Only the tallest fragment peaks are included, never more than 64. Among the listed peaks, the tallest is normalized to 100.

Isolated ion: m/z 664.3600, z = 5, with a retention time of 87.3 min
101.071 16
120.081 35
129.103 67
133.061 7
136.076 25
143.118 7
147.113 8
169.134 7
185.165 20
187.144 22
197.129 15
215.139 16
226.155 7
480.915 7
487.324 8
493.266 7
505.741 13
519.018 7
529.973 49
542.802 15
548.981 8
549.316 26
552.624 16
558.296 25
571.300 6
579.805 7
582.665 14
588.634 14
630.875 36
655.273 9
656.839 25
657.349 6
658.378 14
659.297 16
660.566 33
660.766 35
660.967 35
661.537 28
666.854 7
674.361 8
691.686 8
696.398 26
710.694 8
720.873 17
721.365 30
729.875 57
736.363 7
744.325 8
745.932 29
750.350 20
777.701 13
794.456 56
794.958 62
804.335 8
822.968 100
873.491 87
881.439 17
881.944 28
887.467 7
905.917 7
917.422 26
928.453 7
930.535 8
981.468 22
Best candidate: KGDSSAEELKLATQLTGPVMPVRNVYKKEK selected as M+1 [more likely than not]; alternatively KGDSSAEELKLATQ[Deamidated]LTGPVMPVRNVYKKEK [less likely]
Species: Homo sapiens
Precursor neutral mass: 3316.764 Da (M+1 peak)
Fragment annotation for the first candidate: 101.07 (imm Q), 129.10 (y1-H2O), 136.08 (imm Y), 147.11 (y1), 169.13 (PV-CO internal), 187.14 (LT-CO internal), 197.13 (PV internal), 215.14 (LT internal), 529.97 (y13 3+), 548.98 (y14 3+), 549.32 (y14 3+ isotope), 558.30 (b16 3+), 579.81 (b11 2+), 582.67 (y15 3+), 630.88 (y10 2+), 656.84 (b13-H2O 2+), 660.57 (p-H2O 5+), 660.77 (p-NH3 5+), 660.97 (p-NH3 5+ isotope), 696.40 (y11 2+), 720.87 (b14-H2O 2+), 721.37 (b14-NH3 2+), 729.88 (b14 2+), 745.93 (y12 2+), 794.46 (y13 2+), 794.96 (y13 2+ isotope), 804.34 (b8), 822.97 (y14 2+), 873.49 (y15 2+), 917.42 (b9)

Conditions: The sample material stems from Homo sapiens. Sample details: strain: K562; material: cytoplasmic fraction; extract: total protein; method: nanoLC-MS/MS Q Exactive Plus, data-dependent; fraction: unfractionated. The protease here was trypsin. The fragmentation method was HCD.